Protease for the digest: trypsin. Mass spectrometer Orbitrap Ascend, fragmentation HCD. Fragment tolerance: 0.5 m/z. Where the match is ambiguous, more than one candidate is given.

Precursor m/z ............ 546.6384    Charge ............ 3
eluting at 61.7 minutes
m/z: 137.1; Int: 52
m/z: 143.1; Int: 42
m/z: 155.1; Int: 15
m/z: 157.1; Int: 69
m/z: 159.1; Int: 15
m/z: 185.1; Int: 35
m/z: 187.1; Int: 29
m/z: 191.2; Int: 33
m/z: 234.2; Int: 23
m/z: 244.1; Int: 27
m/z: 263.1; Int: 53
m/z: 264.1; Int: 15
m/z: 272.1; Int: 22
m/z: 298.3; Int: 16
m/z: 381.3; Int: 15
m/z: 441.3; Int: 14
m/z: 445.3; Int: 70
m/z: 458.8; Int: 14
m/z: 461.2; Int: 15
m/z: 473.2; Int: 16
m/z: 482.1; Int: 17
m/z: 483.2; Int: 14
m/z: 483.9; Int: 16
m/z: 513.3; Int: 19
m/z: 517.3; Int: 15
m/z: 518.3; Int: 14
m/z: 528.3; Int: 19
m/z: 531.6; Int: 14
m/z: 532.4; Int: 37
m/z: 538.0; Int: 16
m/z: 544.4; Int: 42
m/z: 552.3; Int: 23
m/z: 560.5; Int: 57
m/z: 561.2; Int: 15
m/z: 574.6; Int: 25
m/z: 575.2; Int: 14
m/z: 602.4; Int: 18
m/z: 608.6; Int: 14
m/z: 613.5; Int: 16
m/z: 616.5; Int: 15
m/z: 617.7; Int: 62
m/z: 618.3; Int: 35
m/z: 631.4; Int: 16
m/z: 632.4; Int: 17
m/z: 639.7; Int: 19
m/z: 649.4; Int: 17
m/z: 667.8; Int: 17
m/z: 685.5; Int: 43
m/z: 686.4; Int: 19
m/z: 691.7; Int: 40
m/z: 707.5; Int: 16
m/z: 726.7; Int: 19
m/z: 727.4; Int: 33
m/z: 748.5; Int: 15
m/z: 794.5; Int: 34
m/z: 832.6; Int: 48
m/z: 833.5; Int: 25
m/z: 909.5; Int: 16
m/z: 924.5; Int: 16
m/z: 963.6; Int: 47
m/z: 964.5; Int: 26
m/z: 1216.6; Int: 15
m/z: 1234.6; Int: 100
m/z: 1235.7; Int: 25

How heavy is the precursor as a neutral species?
1636.893 Da. Working: subtract the proton mass 1.00728 from the m/z, then multiply by 3.

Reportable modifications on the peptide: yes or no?
Yes, this peptide has a heavy SILAC label on K4 and a heavy SILAC label on R14.

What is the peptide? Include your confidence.
AVPK[+8.0142]PDLDSYVFLR[+10.0083]
Probability correct: 0.99
Not ruled out: none close

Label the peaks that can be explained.
143.1 a2 | 185.1 y1 | 298.3 y2 | 445.3 y3 | 544.4 y4 | 617.7 y10²⁺ | 707.5 y5 | 727.4 b13²⁺ | 794.5 y6 | 909.5 y7 | 1216.6 y10-H2O | 1234.6 y10 | 1235.7 y10 isotope